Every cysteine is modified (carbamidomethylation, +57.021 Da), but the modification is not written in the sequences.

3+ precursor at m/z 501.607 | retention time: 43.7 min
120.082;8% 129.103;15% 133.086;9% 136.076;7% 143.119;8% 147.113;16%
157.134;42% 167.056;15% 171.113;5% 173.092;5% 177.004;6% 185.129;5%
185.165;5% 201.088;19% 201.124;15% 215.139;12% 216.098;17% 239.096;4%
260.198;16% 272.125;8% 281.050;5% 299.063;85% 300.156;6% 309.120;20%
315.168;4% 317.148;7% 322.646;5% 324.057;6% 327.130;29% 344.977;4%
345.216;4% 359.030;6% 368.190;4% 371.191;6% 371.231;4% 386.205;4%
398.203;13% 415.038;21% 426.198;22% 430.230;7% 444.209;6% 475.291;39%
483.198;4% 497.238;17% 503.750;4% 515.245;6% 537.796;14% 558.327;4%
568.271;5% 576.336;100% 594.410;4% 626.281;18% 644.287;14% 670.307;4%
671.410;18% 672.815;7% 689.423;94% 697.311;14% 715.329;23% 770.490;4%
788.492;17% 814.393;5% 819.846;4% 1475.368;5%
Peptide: Q[Deamidated]SQVAEAVLTSQLK (about even, 60%); QSQ[Deamidated]VAEAVLTSQLK (about even, 40%)
From protein: Histidine--tRNA ligase, mitochondrial (HARS2, P49590) | Organism: Homo sapiens | Measured neutral mass: 1501.799 Da
Assigned peaks, taking the likeliest candidate: 129.103 -> y1-H2O | 143.119 -> internal VA-CO | 147.113 -> y1 | 171.113 -> internal VA | 173.092 -> internal AE-CO | 201.088 -> internal AE | 215.139 -> internal LT | 216.098 -> internal SQ | 260.198 -> y2 | 272.125 -> internal AEA | 300.156 -> internal VAE | 315.168 -> internal SQV | 317.148 -> a3 | 327.130 -> b3-H2O | 345.216 -> y6(2+) | 371.231 -> y3-NH3 | 386.205 -> internal SQVA | 426.198 -> b4-H2O | 430.230 -> internal LTSQ | 444.209 -> b4 | 475.291 -> y4 | 497.238 -> b5-H2O | 515.245 -> b5 | 558.327 -> y5-H2O | 576.336 -> y5 | 626.281 -> b6-H2O | 644.287 -> b6 | 671.410 -> y6-H2O | 689.423 -> y6 | 697.311 -> b7-H2O | 715.329 -> b7 | 770.490 -> y7-H2O | 788.492 -> y7 | 814.393 -> b8

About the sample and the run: The sample was taken from Homo sapiens. Fragmentation was carried out by HCD.